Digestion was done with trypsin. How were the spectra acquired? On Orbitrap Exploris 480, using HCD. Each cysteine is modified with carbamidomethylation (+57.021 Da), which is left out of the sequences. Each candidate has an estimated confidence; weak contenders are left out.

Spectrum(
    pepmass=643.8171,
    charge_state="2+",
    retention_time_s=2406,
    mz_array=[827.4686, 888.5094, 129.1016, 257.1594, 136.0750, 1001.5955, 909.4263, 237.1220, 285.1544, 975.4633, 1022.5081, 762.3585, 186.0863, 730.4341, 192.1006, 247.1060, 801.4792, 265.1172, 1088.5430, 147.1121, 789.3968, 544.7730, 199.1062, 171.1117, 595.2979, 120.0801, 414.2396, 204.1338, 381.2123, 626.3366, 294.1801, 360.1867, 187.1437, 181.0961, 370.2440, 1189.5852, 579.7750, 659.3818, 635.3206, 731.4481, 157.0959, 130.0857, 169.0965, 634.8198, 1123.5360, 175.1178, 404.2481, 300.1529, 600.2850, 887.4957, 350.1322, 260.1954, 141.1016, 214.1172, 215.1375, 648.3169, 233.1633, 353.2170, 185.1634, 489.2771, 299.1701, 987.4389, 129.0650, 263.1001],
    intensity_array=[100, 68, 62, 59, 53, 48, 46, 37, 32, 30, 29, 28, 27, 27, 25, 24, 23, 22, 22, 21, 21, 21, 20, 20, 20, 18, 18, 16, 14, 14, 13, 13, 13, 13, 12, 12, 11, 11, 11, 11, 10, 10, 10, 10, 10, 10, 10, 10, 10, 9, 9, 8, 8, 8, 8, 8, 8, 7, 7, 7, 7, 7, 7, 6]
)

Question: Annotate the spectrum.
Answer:
| m/z | ion |
|---|---|
| 120.0801 | imm F |
| 129.1016 | y(1)-H2O |
| 130.0857 | y(1)-NH3 |
| 136.0750 | imm Y |
| 147.1121 | y(1) |
| 204.1338 | y(2) |
| 237.1220 | a(2) |
| 247.1060 | b(2)-H2O |
| 265.1172 | b(2) |
| 360.1867 | b(3)-H2O |
| 404.2481 | y(4) |
| 648.3169 | y(6) |
| 762.3585 | y(7) |
| 909.4263 | y(8) |
| 1022.5081 | y(9) |

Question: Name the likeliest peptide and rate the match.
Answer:
- YTLFNDESIGK (confidence 0.99)

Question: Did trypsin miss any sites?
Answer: No missed sites.

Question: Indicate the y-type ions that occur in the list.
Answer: y1, y2, y4, y6, y7, y8 and y9.

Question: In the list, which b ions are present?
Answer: b2.